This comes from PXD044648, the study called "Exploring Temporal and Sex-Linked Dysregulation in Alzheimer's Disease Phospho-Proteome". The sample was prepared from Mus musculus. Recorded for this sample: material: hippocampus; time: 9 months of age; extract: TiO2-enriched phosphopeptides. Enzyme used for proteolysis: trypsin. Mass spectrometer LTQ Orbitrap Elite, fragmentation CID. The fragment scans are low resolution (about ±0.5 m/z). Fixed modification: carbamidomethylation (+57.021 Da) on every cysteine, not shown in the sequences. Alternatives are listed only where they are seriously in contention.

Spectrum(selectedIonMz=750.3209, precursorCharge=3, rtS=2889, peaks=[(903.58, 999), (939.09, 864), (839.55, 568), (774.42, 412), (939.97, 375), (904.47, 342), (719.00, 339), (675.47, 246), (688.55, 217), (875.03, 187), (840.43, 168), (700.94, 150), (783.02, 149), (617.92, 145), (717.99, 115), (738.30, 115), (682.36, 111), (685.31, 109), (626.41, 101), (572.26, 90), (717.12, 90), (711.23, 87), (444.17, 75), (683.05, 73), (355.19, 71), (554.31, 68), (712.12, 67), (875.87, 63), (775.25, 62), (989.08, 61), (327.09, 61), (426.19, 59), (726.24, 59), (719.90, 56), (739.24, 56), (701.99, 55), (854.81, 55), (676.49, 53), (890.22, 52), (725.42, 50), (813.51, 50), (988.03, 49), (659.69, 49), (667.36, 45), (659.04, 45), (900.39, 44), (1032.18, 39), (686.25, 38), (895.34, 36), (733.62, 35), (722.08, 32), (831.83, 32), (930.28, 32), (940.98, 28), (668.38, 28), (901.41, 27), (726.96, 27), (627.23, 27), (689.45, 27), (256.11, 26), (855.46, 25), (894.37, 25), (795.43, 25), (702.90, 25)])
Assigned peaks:
  617.92 y11 2+
  675.47 y12 2+
  719.00 y13 2+
  783.02 y14 2+
  839.55 y15 2+
  875.03 y16 2+
  903.58 y17 2+
  939.09 y18 2+
  688.55 y20 3+
  444.17 b5
  572.26 b7
  813.51 b9
  900.39 b10
  256.11 b3-H2O
  355.19 b4-H2O
  426.19 b5-H2O
  795.43 b9-H2O
  626.41 y12-H3PO4 2+ or y18 3+
  685.31 b8 or b15 2+
  717.99 precursor-H3PO4 3+
  901.41 b10 isotope
Call: ADSVAGAIQSDPAEGSQES[+79.9663]HGR (0.50) / ADSVAGAIQSDPAEGS[+79.9663]QESHGR (0.45)
These differ only in where the modification sits.
Protein: Receptor-type tyrosine-protein phosphatase N2 (Ptprn2, P80560)
Species: Mus musculus
Observed mass: 2247.941 Da